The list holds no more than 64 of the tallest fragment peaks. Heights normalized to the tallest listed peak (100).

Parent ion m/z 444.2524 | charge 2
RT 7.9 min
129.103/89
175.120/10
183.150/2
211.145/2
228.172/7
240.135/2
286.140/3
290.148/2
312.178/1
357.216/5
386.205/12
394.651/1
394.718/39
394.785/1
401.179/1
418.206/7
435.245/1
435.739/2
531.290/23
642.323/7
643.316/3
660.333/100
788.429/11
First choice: VKEIQDR
Estimated probability: 0.99
Elemental formula: C37H66N12O13
Calculated monoisotopic mass: 886.4872 Da
Precursor error: +3.4 ppm
Intensity explained: 69%
Bonds covered: 6 of 6
Protein match: YidC/Oxa1 family membrane protein insertase (SAMN02745219_00795, A0A1M6D253)
Residues: 64-70
Peak labels: {"y1": 175.12, "b2-NH3": 211.15, "b2": 228.17, "y2": 290.15, "b3": 357.22, "y6-NH3(2+)": 386.21, "y6(2+)": 394.72, "y3-NH3": 401.18, "y3": 418.21, "p-H2O(2+)": 435.25, "p-NH3(2+)": 435.74, "y4": 531.29, "y5-H2O": 642.32, "y5": 660.33, "y6": 788.43}

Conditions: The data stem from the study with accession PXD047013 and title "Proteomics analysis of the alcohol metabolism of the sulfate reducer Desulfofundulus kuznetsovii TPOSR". Biological source: Desulfofundulus sp. TPOSR. Conditions of this sample: strain: TPOSR (DSM 110707); genome: GCF_011393055.1; material: cells; treatment: lactate (20 mM) as electron donor; time: mid-exponential phase. Peptides were generated by digestion with trypsin. Mass spectrometer Orbitrap Exploris 480, fragmentation HCD.